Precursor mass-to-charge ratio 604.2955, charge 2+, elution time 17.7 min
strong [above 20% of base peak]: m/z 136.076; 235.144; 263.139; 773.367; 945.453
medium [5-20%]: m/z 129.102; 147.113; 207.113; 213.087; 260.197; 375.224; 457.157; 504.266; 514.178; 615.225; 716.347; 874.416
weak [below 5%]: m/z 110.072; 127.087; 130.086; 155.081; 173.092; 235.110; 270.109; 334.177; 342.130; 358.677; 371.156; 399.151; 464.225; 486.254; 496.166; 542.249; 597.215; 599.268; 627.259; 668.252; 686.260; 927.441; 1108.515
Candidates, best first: {"VYATGPDEDIK": "65%", "VYATGPDEDLK": "30%"}
The sequence fits with Ile and with Leu.
Neutral mass: 1206.576 Da
Ion assignments (first sequence): 147.11 is y1, 260.20 is y2, 375.22 is y3, 504.27 is y4, 716.35 is y6, 358.68 is y6^2+, 773.37 is y7, 874.42 is y8, 945.45 is y9, 1108.52 is y10, 263.14 is b2, 334.18 is b3, 129.10 is y1-H2O, 130.09 is y1-NH3, 486.25 is y4-H2O, 927.44 is y9-H2O, 464.23 is y9-H2O^2+, 235.14 is a2, 127.09 is GP-CO internal, 155.08 is GP internal, 173.09 is AT internal, 207.11 is YA-CO internal, 213.09 is PD internal, 235.11 is YA internal, 270.11 is GPD internal, 342.13 is PDE internal, 371.16 is TGPD internal, 399.15 is GPDE internal, 457.16 is PDED internal, 136.08 is imm. Y

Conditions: Taxonomy: Methylomonas sp. The study asks why a single-point mutation (L219M) in alanyl-tRNA synthetase raises lactate tolerance in the methanotroph Methylomonas sp. DH-1. Whole-cell proteomes of strains carrying wild-type AlaRS or AlaRS L219M were compared under normal growth and lactate stress. Proteolysis: trypsin. These are HCD spectra acquired on Q Exactive Plus.